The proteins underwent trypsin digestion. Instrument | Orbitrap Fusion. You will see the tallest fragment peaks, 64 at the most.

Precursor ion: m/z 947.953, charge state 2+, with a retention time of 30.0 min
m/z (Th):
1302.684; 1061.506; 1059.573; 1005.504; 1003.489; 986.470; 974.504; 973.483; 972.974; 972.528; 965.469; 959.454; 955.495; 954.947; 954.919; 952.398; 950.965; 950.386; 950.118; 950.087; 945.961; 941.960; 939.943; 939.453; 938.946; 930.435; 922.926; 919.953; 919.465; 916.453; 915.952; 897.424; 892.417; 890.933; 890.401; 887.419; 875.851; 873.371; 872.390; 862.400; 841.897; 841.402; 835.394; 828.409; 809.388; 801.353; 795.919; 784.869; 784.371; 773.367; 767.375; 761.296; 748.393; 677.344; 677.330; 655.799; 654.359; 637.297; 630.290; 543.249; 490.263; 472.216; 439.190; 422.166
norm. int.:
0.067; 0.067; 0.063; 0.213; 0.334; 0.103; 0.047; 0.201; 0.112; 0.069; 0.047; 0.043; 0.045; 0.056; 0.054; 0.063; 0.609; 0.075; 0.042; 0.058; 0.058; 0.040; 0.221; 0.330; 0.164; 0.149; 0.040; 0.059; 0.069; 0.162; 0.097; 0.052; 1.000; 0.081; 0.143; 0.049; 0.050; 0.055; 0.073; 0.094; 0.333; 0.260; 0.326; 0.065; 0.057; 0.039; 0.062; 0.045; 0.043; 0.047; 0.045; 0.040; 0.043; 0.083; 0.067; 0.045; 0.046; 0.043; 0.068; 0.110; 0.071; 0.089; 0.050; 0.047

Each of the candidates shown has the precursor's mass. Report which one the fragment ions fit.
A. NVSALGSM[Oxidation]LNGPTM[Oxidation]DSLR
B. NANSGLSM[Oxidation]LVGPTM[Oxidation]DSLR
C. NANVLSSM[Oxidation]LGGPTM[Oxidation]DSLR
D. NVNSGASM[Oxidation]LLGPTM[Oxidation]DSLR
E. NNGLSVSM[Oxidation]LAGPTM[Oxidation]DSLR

Pick D, NVNSGASM[Oxidation]LLGPTM[Oxidation]DSLR. b and y ions with a match: 7 for A, 6 for B, 6 for C, 13 for D and 7 for E.

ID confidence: 0.99
Explained peaks: 490.263 = y4; 637.297 = y5 +M[Oxidation]; 835.394 = y7 +PT; 892.417 = y8 +G; 1005.504 = y9 +L; 784.371 = y15++; 841.402 = y16++ +N; 890.933 = y17++ +V; 472.216 = b5; 543.249 = b6 +A; 630.290 = b7 +S; 890.401 = b9 +M[Oxidation]L; 1003.489 = b10 +L; 872.390 = b9-H2O; 873.371 = b9-NH3; 986.470 = b10-NH3; 915.952 = precursor-CH4SO++; 938.946 = precursor-H2O++; 939.453 = precursor-NH3++; 784.869 = y15++ 13C; 841.897 = y16++ 13C; 916.453 = precursor-CH4SO++ 13C